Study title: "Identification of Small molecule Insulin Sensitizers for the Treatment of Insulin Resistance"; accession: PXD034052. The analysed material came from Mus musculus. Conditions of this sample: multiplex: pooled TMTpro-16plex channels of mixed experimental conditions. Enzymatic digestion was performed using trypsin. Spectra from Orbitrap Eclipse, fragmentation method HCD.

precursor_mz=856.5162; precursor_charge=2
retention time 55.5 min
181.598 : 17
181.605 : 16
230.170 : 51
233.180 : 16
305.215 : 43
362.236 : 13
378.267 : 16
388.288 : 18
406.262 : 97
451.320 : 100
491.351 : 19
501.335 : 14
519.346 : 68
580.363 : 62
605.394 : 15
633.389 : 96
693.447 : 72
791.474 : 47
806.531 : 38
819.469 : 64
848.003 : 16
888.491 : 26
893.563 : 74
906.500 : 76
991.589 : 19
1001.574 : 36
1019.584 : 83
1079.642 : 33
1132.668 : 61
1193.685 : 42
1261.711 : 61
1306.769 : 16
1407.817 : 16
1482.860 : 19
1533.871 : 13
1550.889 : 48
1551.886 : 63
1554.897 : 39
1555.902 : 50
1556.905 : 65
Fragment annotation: 305.215 tag ion, 378.267 a1, 406.262 b1, 451.320 y1, 491.351 a2, 501.335 b2-H2O, 519.346 b2, 580.363 y2, 605.394 a3, 633.389 b3, 693.447 y3, 791.474 a4, 806.531 y4, 819.469 b4, 848.003 precursor-NH3²⁺, 888.491 b5-H2O, 893.563 y5, 906.500 b5, 991.589 a6, 1001.574 b6-H2O, 1019.584 b6, 1079.642 y6, 1132.668 b7, 1193.685 y7, 1261.711 b8, 1306.769 y8
Likeliest peptide: (+304.21)-TINWSLLEK(+304.21)
Posterior probability: 0.99
Lower-ranked matches: none
Chemical formula: C67[13C]14H132N14[15N]4O21; Calculated monoisotopic mass: 1711.0166 Da; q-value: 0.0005; Measured neutral mass: 1711.018 Da; Order not shown by the fragments: none